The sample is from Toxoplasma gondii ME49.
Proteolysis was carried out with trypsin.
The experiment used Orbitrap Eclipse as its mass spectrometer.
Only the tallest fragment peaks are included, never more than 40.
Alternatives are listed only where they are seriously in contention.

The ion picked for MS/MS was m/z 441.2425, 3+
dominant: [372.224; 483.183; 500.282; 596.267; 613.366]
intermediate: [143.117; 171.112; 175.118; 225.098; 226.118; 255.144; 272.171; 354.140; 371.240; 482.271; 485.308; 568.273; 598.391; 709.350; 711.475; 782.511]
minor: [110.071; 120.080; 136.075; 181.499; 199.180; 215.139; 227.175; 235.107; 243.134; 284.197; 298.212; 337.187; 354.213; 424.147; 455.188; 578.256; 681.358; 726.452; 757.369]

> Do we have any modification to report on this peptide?
No modification to report.

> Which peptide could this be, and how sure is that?
#1 SHEEIIIEVPR, probability 0.99

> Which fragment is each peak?
ion	m/z
imm(H)	110.071
y1	175.118
II-CO internal	199.180
EI-CO internal	215.139
b2	225.098
II internal	227.175
EI internal	243.134
y2-NH3	255.144
y2	272.171
b3	354.140
y3-NH3	354.213
y3	371.240
a4	455.188
y4-H2O	482.271
b4	483.183
y4	500.282
a5	568.273
b5-H2O	578.256
b5	596.267
y5	613.366
a6	681.358
b6	709.350
y6	726.452
Probable co-eluting peptide: VALLLPQK [z=2] - b2 171.112, b3 284.197, y3 372.224, y4 485.308, y5 598.391, y6 711.475, y7 782.511